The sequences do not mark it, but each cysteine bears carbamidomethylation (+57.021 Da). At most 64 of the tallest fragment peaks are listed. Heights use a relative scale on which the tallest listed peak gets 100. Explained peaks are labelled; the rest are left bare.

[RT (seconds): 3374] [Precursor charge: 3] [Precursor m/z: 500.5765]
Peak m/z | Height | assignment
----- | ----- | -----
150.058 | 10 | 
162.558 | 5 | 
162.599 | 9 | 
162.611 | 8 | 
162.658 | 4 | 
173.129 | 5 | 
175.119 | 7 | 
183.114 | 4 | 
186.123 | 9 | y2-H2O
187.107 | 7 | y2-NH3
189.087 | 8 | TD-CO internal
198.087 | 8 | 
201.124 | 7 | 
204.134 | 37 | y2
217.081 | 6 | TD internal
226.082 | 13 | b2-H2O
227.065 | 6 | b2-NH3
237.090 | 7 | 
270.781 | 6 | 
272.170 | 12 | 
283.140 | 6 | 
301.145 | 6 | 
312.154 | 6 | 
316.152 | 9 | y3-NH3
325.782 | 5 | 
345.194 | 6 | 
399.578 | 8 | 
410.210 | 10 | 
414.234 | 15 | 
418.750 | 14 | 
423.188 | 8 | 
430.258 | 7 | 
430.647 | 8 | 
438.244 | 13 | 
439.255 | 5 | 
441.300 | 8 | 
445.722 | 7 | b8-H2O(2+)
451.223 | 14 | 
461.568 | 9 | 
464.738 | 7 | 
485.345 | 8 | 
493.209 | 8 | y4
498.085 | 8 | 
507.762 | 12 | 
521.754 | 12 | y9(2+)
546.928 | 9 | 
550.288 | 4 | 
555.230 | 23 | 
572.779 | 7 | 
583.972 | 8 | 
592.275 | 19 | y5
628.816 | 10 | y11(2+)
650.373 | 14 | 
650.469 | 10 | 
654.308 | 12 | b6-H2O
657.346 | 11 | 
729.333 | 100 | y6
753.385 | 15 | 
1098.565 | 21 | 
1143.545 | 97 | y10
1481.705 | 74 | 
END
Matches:
* QDLTDVVHVCEGK	99%
Modified residues: only the fixed ones
Chemical formula: C62H102N18O23S
Intensity explained: 43%
Bond coverage: 7 of 12
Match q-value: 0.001

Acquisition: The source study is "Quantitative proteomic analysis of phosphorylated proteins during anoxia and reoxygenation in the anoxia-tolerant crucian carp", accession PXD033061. The sample was obtained from Carassius carassius. The sample: material: brain; extract: phosphopeptides (TiO2 enrichment). The protein sample was treated with trypsin for digestion. Spectra from Q Exactive.